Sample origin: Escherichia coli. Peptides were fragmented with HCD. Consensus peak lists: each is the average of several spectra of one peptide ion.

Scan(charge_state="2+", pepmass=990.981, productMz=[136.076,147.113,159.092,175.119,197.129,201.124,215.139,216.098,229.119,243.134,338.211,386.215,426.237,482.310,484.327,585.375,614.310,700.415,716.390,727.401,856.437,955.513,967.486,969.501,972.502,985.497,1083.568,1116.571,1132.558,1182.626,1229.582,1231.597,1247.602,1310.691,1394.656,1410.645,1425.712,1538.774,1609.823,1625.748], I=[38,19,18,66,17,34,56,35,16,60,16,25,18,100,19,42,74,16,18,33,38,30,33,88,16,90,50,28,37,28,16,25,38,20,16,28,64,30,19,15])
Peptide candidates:
  ELLSQYDFPGDD(ox)TPIVR (confidence 99%)
Formula: C88H133N21O31 | Calculated monoisotopic mass: 1979.9476 Da | Explained intensity: 45% | Backbone bonds with an ion: 10 of 16 | Residues whose order the peaks leave open: E1-L2, S4-Q5, P9-D11, P14-V16
Peak identities: 136.076 = immonium Y; 175.119 = y(1); 201.124 = int LS; 215.139 = a(2); 216.098 = int SQ; 243.134 = b(2); 338.211 = b(3)-H2O; 484.327 = y(4); 585.375 = y(5); 716.390 = y(6); 967.486 = y(9)-H2O; 985.497 = y(9); 1132.558 = y(10); 1229.582 = y(11)-H2O; 1247.602 = y(11); 1410.645 = y(12); 1625.748 = y(14)